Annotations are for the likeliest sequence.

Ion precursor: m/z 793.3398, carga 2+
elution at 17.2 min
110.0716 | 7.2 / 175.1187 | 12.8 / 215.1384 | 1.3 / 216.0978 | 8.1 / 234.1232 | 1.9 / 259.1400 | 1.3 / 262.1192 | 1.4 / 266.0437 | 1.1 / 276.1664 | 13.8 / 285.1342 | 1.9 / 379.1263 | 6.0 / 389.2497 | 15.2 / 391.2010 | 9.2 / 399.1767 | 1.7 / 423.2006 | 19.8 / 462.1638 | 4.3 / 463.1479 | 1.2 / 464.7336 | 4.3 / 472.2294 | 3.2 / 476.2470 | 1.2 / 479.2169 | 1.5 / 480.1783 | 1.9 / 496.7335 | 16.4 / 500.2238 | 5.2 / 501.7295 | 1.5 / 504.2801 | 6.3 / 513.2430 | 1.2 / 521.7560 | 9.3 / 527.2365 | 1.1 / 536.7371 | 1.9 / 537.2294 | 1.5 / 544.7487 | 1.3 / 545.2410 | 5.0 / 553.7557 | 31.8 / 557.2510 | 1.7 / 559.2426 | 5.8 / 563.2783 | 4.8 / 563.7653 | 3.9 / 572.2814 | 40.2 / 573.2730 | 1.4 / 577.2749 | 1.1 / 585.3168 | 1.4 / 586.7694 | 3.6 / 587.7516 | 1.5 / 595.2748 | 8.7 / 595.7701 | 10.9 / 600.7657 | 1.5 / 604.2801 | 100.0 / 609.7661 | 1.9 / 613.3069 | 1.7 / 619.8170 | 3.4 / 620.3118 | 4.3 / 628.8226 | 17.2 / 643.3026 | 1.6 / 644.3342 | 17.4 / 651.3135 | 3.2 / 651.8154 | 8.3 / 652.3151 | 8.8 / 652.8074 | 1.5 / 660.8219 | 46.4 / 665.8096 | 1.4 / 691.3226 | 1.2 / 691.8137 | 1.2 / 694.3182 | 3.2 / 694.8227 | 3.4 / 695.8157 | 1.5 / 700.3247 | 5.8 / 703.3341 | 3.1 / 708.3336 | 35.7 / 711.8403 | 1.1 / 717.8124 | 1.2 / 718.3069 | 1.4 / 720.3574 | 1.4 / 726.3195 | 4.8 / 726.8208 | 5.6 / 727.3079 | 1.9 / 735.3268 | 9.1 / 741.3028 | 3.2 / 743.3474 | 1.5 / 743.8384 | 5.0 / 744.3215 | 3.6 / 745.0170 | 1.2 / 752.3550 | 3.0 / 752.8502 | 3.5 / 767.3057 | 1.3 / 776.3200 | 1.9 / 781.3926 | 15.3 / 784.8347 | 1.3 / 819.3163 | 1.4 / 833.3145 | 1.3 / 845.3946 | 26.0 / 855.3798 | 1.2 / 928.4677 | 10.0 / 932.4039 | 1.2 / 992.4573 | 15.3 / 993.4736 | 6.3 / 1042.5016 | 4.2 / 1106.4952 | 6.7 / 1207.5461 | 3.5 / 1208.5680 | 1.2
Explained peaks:
110.0716: Imm-H
175.1187: y1
215.1384: internal LT
216.0978: internal TN
234.1232: internal NF-CO
259.1400: y2-NH3
262.1192: internal NF
266.0437: b2
276.1664: y2
285.1342: internal FH
379.1263: b3
389.2497: y3
391.2010: y7-CH4SO++
399.1767: internal NFH
423.2006: y7++
462.1638: b4-H2O
463.1479: b4-NH3
464.7336: y8-CH4SO++
476.2470: internal LTNF
480.1783: b4
496.7335: y8++
500.2238: internal TNFH
504.2801: y4
521.7560: y9-CH4SO++
544.7487: y9-H2O++
545.2410: y9-NH3++
553.7557: y9++
572.2814: y10-CH4SO++
595.2748: y10-H2O++
595.7701: y10-NH3++
604.2801: y10++
628.8226: y11-CH4SO++
644.3342: y6-CH4SO
651.3135: y5
651.8154: y11-H2O++
652.3151: y11-NH3++
660.8219: y11++
708.3336: y6
727.3079: y12-H2O++
781.3926: y7-CH4SO
784.8347: p-NH3++
845.3946: y7
928.4677: y8-CH4SO
992.4573: y8
1042.5016: y9-CH4SO
1106.4952: y9
1207.5461: y10
Plausible peptides:
1) NC[Trioxidation]LTNFHGM[Oxidation]DLTR	0.90
Theoretical neutral mass: 1584.6661 Da
Bonds covered: 11 of 12
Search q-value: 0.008
Protein: Small ribosomal subunit protein eS1 (RPS3A, P61247)
Protein's organism: Homo sapiens
Neutral mass: 1584.665 Da
Residues whose order the peaks leave open: N1-C2

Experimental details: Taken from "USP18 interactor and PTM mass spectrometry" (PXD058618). The material is from Homo sapiens. HEK293T cells transfected with USP18 ± 6HF-ISG15; anti-FLAG IP, SDS-PAGE, USP18 band excised, in-gel trypsin digest, C18 desalting; Easy nLC 1200, EasySpray C18 45 min gradient, Q Exactive HF DDA top15 HCD. Sample conditions: strain: HEK293T; material: cells (immunoprecipitate gel band); extract: anti-FLAG immunoprecipitation. The digesting enzyme was trypsin. Setup: Q Exactive HF, HCD.